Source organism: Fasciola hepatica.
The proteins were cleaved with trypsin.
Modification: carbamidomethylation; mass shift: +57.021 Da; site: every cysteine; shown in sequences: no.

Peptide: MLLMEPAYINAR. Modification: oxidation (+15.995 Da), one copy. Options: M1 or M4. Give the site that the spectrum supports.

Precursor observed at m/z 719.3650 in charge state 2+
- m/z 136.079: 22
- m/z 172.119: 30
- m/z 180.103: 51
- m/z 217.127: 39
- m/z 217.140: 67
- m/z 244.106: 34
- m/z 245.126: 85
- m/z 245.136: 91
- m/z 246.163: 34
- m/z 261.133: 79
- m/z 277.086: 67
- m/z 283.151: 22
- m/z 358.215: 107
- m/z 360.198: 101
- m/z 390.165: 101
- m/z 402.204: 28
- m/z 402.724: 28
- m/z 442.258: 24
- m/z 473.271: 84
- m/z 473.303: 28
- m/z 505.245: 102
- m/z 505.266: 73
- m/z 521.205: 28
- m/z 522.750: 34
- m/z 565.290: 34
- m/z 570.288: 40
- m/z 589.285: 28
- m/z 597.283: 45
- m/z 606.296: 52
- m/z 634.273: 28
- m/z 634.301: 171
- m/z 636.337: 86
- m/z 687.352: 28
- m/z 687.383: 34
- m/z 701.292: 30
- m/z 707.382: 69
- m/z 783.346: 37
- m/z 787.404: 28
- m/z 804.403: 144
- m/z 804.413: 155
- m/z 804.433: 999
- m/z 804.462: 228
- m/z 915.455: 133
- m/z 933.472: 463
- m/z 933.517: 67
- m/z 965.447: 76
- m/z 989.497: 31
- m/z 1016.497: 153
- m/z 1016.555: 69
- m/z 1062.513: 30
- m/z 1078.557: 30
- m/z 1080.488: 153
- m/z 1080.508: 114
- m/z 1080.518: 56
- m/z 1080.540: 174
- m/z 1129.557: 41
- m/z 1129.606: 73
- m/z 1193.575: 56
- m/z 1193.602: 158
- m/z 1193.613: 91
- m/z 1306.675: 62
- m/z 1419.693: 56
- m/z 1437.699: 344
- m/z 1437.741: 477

It is on M4, making the peptide MLLM[+15.9949]EPAYINAR. The site that agrees with b2 at 245.136, b3 at 358.215 and y10 at 1193.602 is M4 and not M1.

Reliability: 99%
Peaks accounted for: 360.198 [y3], 636.337 [y5], 707.382 [y6], 804.433 [y7], 402.724 [y7^2+], 933.472 [y8], 1080.518 [y9], 1193.602 [y10], 1306.675 [y11], 245.136 [b2], 358.215 [b3], 505.245 [b4], 634.301 [b5], 965.447 [b8], 787.404 [y7-NH3], 915.455 [y8-H2O], 1062.513 [y9-H2O], 1129.606 [y10-CH4SO], 217.140 [a2], 606.296 [a5], 277.086 [int. M[+15.9949]E]